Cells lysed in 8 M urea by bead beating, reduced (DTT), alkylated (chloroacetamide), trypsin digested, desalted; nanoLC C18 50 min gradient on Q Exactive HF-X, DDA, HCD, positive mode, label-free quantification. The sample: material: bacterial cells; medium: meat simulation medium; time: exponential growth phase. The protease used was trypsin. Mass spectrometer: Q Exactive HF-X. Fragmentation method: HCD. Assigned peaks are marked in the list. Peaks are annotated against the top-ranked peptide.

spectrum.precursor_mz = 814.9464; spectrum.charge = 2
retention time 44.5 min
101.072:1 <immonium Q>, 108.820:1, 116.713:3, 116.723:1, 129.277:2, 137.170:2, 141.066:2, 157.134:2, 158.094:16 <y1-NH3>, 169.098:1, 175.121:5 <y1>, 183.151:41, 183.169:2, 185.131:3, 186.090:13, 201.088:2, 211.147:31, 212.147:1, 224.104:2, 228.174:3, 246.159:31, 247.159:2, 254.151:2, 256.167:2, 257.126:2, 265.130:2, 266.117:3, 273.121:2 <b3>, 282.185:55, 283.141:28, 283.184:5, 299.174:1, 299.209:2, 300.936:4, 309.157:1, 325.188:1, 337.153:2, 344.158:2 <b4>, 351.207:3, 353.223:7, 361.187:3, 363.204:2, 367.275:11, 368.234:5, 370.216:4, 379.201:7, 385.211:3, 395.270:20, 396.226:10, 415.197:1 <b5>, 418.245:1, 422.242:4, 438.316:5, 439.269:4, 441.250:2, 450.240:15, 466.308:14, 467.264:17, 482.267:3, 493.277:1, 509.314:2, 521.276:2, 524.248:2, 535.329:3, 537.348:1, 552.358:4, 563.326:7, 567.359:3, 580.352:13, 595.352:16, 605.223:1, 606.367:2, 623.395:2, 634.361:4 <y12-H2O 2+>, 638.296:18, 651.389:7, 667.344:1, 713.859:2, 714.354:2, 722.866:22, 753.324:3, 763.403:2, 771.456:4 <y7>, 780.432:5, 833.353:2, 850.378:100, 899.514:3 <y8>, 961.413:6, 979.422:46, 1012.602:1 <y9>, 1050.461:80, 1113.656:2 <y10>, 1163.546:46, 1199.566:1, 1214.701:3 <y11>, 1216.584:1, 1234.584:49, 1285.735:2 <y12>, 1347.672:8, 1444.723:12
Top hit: SGQAATTLQGQLGQIR 90%
Chemical formula: C67H117N23O24; Calculated monoisotopic mass: 1627.8642 Da; Explained intensity: 5%; Bonds covered: 8 of 15; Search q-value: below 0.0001; Neutral mass: 1627.878 Da
Probably mixed in: NAPIALAEPDNYDAR, 2+, precursor 815.41. Ions: b2 at 186.090, y2 at 246.159, b3 at 283.141, y3 at 361.187, b4 at 396.226, b5 at 467.264, y4 at 524.248, b6 at 580.352, y5 at 638.296, b7 at 651.389, y6 at 753.324, b8 at 780.432, y7 at 850.378, y8 at 979.422, y9 at 1050.461, y10 at 1163.546, y11 at 1234.584, y12 at 1347.672, y13 at 1444.723